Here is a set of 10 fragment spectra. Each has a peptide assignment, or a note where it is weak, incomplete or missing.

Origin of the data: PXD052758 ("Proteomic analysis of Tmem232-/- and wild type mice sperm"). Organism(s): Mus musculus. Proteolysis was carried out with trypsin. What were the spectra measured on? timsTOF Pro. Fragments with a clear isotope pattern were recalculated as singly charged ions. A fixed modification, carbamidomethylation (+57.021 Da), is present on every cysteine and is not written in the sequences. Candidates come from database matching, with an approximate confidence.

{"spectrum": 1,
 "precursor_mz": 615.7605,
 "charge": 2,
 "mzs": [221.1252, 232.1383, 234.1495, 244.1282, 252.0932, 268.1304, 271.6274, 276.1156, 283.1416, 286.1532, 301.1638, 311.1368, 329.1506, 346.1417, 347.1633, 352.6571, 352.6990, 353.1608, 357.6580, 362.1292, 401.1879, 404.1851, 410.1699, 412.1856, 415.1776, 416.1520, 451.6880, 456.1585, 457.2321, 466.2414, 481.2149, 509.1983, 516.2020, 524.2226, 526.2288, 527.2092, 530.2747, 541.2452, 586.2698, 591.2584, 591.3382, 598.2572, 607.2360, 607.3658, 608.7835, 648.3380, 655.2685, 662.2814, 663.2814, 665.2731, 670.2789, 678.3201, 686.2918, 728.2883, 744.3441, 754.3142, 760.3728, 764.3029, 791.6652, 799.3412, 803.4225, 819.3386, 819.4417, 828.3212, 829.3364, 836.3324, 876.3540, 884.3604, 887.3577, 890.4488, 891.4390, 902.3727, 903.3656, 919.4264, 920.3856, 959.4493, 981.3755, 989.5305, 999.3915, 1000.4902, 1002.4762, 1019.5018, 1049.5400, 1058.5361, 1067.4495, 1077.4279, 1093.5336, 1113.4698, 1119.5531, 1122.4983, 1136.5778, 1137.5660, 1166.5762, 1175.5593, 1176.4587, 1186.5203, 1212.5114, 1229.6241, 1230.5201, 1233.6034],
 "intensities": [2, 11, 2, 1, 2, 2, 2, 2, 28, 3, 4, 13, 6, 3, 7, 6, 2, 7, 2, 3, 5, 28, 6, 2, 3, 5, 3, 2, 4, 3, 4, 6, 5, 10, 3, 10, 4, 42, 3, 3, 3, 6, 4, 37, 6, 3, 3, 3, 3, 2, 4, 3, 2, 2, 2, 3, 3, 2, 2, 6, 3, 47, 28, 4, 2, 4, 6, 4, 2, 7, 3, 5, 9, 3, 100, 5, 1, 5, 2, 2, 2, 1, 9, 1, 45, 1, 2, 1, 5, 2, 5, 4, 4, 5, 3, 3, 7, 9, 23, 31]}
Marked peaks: 232.1383 is y2, 347.1633 is y3, 404.1851 is y4, 541.2452 is y5, 352.6571 is y6(2+), 819.3386 is y7, 410.1699 is y7(2+), 920.3856 is y8, 1067.4495 is y9, 311.1368 is b2, 412.1856 is b3, 527.2092 is b4, 884.3604 is b7, 999.3915 is b8, 524.2226 is y5-NH3, 902.3727 is y8-H2O, 903.3656 is y8-NH3, 451.6880 is y8-H2O(2+), 509.1983 is b4-H2O, 981.3755 is b8-H2O, 283.1416 is a2, 607.2360 is precursor-NH3(2+), 416.1520 is DYH internal
Rank 1: YFTDYHGN(deam)GR
Conf.: 99%
Other possibilities: none close
Modified residues: deamidation on N8; Cleavages seen: 8 of 9; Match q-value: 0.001; Precursor neutral mass: 1229.506 Da

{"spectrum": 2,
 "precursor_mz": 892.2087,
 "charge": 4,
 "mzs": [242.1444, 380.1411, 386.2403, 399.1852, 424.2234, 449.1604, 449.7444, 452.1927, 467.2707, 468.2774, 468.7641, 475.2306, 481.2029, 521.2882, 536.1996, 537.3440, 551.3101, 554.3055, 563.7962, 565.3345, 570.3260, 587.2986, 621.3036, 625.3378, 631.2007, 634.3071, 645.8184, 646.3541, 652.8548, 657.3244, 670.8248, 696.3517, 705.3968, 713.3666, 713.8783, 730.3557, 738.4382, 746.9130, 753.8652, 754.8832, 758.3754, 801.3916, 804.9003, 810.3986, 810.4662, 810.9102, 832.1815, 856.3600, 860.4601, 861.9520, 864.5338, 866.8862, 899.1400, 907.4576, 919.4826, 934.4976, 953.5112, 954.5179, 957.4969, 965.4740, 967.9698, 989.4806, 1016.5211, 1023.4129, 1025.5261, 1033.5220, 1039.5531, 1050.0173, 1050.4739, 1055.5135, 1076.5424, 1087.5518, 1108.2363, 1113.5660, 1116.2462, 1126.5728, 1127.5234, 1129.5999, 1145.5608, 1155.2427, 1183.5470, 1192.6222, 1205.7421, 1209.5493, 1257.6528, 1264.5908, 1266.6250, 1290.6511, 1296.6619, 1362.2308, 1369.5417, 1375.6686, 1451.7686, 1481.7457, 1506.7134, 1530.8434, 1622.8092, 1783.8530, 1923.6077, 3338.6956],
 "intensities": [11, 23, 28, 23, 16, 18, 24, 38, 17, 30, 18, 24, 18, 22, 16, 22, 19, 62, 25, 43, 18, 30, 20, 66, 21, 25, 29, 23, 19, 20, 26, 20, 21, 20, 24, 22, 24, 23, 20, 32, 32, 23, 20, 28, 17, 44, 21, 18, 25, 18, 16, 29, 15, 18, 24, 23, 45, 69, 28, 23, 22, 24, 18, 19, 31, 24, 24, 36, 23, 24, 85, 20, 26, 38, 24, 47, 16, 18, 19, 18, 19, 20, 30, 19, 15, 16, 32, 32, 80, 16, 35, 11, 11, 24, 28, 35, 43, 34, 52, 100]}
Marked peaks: 554.3055 is y4, 625.3378 is y5, 738.4382 is y6, 953.5112 is y9, 1290.6511 is y12, 645.8184 is y12(2+), 696.3517 is y13(2+), 1506.7134 is y14, 753.8652 is y14(2+), 810.3986 is y15(2+), 965.4740 is y17(2+), 907.4576 is y24(3+), 3338.6956 is y30, 1113.5660 is y30(3+), 801.3916 is y15-H2O(2+), 565.3345 is b6-NH3, 1129.5999 is b20-H2O(2+), 424.2234 is LFY internal
Rank 1: VQIGALTYSNHPEILFYLN(deam)TYSSGSAIAEHLR
Conf.: 90%
Other possibilities: none close
Modified residues: deamidation on N19; Cleavages seen: 11 of 31; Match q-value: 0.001; Precursor neutral mass: 3564.806 Da

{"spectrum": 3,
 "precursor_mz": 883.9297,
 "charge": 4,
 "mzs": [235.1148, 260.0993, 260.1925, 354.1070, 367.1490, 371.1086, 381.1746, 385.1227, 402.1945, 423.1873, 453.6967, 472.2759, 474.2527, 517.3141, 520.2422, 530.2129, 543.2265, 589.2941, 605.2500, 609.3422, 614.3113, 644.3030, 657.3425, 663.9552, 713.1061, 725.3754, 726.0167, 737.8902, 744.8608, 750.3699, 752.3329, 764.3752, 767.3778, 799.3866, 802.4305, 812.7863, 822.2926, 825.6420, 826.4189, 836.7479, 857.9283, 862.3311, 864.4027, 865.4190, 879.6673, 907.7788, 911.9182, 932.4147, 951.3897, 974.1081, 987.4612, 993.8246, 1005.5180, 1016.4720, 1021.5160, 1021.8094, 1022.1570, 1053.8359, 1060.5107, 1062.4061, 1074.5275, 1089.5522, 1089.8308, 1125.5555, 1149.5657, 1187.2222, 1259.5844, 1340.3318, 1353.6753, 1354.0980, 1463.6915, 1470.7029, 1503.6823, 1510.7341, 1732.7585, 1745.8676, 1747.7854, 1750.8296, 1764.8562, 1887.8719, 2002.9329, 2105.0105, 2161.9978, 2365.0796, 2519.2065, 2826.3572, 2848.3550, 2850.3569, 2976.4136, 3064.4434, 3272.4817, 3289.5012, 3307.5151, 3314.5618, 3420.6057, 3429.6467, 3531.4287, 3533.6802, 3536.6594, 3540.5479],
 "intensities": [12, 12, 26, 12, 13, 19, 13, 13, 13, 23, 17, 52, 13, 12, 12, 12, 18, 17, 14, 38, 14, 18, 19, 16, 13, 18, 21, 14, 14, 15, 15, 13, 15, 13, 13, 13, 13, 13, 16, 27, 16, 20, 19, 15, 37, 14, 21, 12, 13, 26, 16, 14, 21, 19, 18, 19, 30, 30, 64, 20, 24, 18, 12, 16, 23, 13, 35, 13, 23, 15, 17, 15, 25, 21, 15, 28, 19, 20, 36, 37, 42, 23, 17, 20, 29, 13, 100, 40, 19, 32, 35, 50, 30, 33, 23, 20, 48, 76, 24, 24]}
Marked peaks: none
Rank 1: no peptide assigned
Precursor neutral mass: 3531.690 Da

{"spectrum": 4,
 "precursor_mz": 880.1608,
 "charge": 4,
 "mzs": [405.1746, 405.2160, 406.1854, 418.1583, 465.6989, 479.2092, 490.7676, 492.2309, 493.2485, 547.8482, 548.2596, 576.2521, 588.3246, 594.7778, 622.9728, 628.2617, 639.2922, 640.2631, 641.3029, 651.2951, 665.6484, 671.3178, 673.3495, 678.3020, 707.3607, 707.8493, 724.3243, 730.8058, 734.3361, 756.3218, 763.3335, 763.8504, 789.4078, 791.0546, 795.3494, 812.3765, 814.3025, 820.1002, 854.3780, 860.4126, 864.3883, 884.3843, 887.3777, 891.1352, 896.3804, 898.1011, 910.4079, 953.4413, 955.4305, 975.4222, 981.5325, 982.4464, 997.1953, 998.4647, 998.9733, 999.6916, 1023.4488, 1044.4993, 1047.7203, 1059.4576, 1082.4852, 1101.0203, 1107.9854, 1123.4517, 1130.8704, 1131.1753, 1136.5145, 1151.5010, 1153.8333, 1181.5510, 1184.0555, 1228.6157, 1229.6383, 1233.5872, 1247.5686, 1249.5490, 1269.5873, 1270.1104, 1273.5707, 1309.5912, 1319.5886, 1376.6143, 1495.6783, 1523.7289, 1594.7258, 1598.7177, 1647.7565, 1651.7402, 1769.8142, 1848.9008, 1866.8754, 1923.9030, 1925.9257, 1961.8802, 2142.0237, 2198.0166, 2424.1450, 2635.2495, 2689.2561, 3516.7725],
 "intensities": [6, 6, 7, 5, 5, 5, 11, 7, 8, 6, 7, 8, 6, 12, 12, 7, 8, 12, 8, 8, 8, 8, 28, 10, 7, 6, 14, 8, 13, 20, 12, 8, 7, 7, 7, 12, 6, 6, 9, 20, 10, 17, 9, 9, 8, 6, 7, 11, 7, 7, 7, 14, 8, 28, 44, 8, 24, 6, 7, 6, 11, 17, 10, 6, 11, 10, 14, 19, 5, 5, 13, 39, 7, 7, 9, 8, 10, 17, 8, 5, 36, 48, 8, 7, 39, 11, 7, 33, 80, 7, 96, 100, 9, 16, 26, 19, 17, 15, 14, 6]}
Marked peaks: 673.3495 is y7, 1228.6157 is y13, 707.3607 is y15(2+), 1769.8142 is y19, 1866.8754 is y20, 622.9728 is y20(3+), 1923.9030 is y21, 665.6484 is y22(3+), 2142.0237 is y23, 1184.0555 is y26(2+), 2424.1450 is y27, 756.3218 is b8, 884.3843 is b10, 1151.5010 is b13, 576.2521 is b13(2+), 1319.5886 is b15, 1376.6143 is b16, 1594.7258 is b18, 1651.7402 is b19, 1848.9008 is y20-H2O, 953.4413 is y21-H2O(2+), 405.1746 is b9-H2O(2+), 651.2951 is b15-H2O(2+), 1136.5145 is b26-H2O(2+), 628.2617 is P(ox)GDRGE internal
Rank 1: GAP(ox)GDRGEAGPP(ox)GPAGFAGPP(ox)GADGQP(ox)GAKGEPGDTGVK
Conf.: 30%
Other possibilities: none close
Precursor neutral mass: 3516.614 Da

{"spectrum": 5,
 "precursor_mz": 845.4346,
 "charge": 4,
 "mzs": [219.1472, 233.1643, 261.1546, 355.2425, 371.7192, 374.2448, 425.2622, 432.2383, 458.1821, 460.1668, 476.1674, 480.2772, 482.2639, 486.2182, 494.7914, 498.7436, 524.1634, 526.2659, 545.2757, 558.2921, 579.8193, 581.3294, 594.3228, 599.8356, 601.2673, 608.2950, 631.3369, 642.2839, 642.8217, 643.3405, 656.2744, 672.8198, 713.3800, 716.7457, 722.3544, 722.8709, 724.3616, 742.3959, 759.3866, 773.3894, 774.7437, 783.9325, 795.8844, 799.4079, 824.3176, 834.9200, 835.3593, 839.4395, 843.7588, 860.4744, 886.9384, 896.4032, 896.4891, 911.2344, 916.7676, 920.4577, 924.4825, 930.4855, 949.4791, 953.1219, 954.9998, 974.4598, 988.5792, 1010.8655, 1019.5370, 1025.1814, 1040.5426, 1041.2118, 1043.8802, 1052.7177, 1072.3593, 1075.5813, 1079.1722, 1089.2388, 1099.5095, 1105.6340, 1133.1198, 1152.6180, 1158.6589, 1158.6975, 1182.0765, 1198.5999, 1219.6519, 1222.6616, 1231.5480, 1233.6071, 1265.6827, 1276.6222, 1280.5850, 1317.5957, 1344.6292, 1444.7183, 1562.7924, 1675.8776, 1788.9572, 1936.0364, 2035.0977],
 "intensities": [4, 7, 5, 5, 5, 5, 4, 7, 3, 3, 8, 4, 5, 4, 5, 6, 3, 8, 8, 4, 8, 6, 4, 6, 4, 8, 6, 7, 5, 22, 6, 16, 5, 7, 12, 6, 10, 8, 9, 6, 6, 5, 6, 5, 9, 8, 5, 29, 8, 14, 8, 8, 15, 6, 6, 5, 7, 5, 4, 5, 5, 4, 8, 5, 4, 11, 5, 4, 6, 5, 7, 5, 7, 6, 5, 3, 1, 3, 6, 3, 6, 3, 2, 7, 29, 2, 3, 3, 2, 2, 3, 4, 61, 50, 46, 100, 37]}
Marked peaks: 425.2622 is y3, 860.4744 is y8, 988.5792 is y9, 494.7914 is y9(2+), 1158.6589 is y11, 1562.7924 is y15, 1675.8776 is y16, 1788.9572 is y17, 1936.0364 is y18, 2035.0977 is y19, 643.3405 is b6, 974.4598 is b9, 1231.5480 is b12, 1344.6292 is b13, 773.3894 is y15-NH3(2+), 526.2659 is b5-H2O, 374.2448 is FLI internal
Rank 1: YPPSVVESDAADIVFLIDSSDAVKPD(-h2o)GIAHIR
Conf.: 35%
Other possibilities: none close
Precursor neutral mass: 3377.709 Da

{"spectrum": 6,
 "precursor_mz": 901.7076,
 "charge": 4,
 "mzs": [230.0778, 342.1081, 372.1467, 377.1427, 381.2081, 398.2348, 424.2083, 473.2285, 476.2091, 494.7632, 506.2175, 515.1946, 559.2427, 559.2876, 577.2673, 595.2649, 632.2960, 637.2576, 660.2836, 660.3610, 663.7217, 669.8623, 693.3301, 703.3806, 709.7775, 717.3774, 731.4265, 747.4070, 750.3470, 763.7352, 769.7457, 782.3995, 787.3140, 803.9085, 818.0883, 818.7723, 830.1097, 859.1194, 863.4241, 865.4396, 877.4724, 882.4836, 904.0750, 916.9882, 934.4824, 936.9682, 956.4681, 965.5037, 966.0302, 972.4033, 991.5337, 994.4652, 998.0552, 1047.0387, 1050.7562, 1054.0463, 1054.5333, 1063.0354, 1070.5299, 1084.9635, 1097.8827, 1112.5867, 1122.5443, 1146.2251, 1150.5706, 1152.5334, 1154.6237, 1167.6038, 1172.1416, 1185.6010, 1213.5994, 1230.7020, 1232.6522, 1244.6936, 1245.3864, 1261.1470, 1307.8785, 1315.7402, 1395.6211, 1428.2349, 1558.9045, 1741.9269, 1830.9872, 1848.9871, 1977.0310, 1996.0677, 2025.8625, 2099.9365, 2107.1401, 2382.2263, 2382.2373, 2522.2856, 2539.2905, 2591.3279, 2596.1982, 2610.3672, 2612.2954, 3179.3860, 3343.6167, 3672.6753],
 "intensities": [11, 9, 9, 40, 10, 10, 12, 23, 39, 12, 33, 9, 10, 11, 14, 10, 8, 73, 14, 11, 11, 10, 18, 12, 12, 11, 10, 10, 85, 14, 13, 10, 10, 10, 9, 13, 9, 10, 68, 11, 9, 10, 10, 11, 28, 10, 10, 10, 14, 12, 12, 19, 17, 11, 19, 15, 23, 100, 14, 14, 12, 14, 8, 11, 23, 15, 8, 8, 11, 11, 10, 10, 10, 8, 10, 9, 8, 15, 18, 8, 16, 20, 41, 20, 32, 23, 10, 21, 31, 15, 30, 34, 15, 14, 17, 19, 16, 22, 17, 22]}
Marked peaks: 506.2175 is y4, 637.2576 is y5, 750.3470 is y6, 863.4241 is y7, 994.4652 is y8, 1152.5334 is y10, 1395.6211 is y13, 1558.9045 is b15, 703.3806 is b20(3+), 818.0883 is b24(3+), 2539.2905 is b25, 2099.9365 is y20-NH3, 1977.0310 is b19-H2O, 2522.2856 is b25-NH3, 1261.1470 is b25-H2O(2+)
Rank 1: LKPAFIKPYGTVTAAN(deam)SSFLTDGASAMLIMSEDR
Conf.: 65%
Other possibilities: LKPAFIKPYGTVTAANSSFLTDGASAMLIMSEDR picked at isotope +1, probability 5%
Precursor neutral mass: 3602.801 Da

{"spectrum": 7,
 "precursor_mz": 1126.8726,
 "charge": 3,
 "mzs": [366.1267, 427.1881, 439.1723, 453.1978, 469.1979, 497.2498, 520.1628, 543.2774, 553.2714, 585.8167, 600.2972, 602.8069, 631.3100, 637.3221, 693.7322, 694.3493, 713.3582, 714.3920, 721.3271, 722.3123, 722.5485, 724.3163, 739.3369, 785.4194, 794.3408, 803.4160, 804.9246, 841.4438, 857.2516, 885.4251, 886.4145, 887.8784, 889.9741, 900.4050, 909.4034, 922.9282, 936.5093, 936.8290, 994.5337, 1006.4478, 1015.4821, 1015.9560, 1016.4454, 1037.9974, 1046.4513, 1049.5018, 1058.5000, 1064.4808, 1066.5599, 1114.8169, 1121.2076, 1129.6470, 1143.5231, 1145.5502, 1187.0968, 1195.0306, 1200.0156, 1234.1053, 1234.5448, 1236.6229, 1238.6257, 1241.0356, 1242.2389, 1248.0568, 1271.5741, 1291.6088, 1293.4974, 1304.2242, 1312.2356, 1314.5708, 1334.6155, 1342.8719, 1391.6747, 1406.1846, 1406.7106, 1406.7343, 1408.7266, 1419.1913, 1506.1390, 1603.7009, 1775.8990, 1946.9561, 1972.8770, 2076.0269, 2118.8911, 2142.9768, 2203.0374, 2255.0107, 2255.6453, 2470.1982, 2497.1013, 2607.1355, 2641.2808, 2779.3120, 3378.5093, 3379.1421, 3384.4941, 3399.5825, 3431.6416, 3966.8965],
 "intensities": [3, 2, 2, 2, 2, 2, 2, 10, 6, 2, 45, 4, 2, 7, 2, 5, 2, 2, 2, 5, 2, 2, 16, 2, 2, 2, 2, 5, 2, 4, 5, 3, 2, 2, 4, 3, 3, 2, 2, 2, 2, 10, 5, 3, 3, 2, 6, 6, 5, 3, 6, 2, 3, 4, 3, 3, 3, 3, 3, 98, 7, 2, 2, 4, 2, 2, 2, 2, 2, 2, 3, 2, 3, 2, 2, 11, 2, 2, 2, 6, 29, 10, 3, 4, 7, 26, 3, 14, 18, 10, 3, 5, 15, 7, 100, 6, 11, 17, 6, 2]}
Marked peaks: 543.2774 is y5, 600.2972 is y6, 841.4438 is y9, 1066.5599 is y11, 1236.6229 is y13, 1406.7343 is y15, 803.4160 is y17(2+), 1775.8990 is y19, 1946.9561 is y21, 1037.9974 is y22(2+), 2203.0374 is y23, 1187.0968 is y25(2+), 2470.1982 is y26, 553.2714 is b6, 739.3369 is b8, 909.4034 is b10, 1006.4478 is b11, 1603.7009 is b17, 1972.8770 is b21, 2142.9768 is b23, 2779.3120 is b30, 721.3271 is b8-H2O, 722.3123 is b8-NH3, 1121.2076 is precursor-NH3(3+)
Rank 1: GNVGPQGEP(ox)GPP(ox)GQQGNP(ox)GAQGLP(ox)GPQGAIGPP(ox)GEK
Conf.: 35%
Other possibilities: none close
Precursor neutral mass: 3377.596 Da

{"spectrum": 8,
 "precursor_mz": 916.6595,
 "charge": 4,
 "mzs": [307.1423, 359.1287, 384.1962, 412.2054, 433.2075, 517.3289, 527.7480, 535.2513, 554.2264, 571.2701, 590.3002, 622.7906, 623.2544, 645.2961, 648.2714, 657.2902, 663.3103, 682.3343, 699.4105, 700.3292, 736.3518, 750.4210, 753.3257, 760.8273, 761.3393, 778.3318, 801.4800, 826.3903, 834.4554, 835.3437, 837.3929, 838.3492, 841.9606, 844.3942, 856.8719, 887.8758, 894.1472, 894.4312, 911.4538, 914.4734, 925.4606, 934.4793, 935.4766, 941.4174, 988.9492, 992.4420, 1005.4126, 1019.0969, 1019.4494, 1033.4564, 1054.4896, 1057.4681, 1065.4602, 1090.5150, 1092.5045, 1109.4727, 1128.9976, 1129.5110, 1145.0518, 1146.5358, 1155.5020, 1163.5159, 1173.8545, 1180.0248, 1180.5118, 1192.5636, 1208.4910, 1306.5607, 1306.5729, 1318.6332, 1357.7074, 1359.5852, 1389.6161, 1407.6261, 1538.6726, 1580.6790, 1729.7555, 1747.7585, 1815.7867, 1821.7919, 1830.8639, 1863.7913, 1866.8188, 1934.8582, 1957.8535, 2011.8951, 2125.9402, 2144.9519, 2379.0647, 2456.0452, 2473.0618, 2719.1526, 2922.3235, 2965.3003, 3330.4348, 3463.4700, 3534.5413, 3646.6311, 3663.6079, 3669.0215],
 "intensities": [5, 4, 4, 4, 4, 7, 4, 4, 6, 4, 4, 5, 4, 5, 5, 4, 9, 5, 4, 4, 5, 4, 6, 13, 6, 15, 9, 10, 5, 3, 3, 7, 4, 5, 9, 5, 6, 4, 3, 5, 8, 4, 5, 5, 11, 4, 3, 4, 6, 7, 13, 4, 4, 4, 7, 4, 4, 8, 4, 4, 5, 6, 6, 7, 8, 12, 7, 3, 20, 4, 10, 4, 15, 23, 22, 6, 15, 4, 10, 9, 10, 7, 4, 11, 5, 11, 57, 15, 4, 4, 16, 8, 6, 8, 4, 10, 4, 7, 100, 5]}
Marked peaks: 307.1423 is y2, 535.2513 is y4, 663.3103 is y5, 778.3318 is y6, 1729.7555 is y15, 1957.8535 is y17, 2125.9402 is y19, 1128.9976 is y20(2+), 2473.0618 is y22, 1155.5020 is y30(3+), 826.3903 is b7, 925.4606 is b8, 1054.4896 is b9, 527.7480 is b9(2+), 1306.5729 is b11, 1407.6261 is b12, 1538.6726 is b13, 1821.7919 is b16, 1934.8582 is b17, 645.2961 is y5-H2O, 856.8719 is y15-NH3(2+), 2011.8951 is y18-NH3, 2456.0452 is y22-NH3, 1389.6161 is b12-H2O, 760.8273 is b13-H2O(2+), 761.3393 is b13-NH3(2+), 3663.6079 is precursor, 433.2075 is ADFV internal
Rank 1: KAHCLSEVEHDTMPADLPAIAADFVEDQEVCK with a calcium ion in place of two protons (+37.947 Da); the site is not settled
Conf.: 40%
Other possibilities: none close
Precursor neutral mass: 3662.609 Da

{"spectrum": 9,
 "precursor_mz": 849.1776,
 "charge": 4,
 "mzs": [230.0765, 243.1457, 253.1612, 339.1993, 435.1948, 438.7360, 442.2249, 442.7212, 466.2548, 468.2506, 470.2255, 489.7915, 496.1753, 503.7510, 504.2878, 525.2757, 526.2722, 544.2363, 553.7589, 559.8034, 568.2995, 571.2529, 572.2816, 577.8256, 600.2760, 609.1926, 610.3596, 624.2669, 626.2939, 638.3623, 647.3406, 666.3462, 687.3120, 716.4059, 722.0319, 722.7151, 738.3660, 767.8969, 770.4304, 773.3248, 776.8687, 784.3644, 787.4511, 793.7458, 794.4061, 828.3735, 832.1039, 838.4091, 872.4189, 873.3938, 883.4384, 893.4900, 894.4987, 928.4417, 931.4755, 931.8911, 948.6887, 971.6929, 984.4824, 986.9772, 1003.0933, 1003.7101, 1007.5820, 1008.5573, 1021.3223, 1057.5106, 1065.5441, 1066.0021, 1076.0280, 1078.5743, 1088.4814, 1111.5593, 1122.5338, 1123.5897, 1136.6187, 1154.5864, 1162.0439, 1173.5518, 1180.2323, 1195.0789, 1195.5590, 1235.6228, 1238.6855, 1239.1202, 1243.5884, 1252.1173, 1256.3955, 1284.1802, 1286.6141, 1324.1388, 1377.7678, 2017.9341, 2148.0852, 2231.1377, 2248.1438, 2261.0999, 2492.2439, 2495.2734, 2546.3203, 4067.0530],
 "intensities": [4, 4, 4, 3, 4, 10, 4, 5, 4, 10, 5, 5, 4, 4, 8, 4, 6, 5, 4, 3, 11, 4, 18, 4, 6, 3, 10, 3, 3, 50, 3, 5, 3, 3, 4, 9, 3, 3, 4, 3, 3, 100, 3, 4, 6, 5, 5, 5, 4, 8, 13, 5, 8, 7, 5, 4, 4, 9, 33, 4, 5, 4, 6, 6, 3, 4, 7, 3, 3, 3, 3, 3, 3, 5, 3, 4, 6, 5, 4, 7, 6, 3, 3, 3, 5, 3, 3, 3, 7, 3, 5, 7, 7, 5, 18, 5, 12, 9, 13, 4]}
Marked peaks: 572.2816 is y4, 687.3120 is y5, 784.3644 is y6, 883.4384 is y7, 442.2249 is y7(2+), 984.4824 is y8, 2017.9341 is y16, 1066.0021 is y17(2+), 1286.6141 is y21(2+), 468.2506 is b4, 525.2757 is b5, 638.3623 is b6, 893.4900 is b9, 568.2995 is b11(2+), 2148.0852 is b19, 1057.5106 is y17-NH3(2+), 438.7360 is b9-NH3(2+), 559.8034 is b11-NH3(2+), 1065.5441 is b19-H2O(2+), 230.0765 is NN(deam) internal
Rank 1: RVPDGLPSALEQLYLEHNN(deam)VYTVPDSYFR
Conf.: 50%
Other possibilities: RVPDGLPSALEQLYLEHN(deam)NVYTVPDSYFR, probability 35%
Precursor neutral mass: 3392.681 Da

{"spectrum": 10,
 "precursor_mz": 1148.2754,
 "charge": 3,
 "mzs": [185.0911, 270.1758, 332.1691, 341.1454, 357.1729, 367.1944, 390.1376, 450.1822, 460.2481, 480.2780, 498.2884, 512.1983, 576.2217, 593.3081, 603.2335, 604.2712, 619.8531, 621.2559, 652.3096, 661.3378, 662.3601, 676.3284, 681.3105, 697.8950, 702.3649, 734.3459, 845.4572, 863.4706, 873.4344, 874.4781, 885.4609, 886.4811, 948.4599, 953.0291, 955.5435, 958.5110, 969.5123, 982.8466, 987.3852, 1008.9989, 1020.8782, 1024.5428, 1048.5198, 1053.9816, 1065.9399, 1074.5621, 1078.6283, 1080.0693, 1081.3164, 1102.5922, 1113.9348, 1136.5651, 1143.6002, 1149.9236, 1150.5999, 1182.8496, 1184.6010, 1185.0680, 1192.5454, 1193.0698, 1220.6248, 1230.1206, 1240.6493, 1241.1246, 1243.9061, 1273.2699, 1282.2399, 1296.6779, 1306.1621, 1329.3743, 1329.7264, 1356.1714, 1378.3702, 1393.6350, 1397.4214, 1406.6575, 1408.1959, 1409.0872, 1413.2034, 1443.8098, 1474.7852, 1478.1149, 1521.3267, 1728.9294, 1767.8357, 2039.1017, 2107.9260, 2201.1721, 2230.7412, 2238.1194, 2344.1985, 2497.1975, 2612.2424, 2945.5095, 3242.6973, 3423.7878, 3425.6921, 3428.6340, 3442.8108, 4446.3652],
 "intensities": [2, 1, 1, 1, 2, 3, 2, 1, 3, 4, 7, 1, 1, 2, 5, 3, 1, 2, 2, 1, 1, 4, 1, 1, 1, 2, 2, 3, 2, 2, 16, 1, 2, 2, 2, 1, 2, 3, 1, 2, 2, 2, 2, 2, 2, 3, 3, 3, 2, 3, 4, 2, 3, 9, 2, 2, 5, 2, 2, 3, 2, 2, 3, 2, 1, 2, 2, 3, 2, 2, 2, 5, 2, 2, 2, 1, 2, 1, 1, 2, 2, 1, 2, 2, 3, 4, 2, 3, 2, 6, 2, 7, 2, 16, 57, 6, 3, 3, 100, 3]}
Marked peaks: none
Rank 1: unidentified
Precursor neutral mass: 3441.804 Da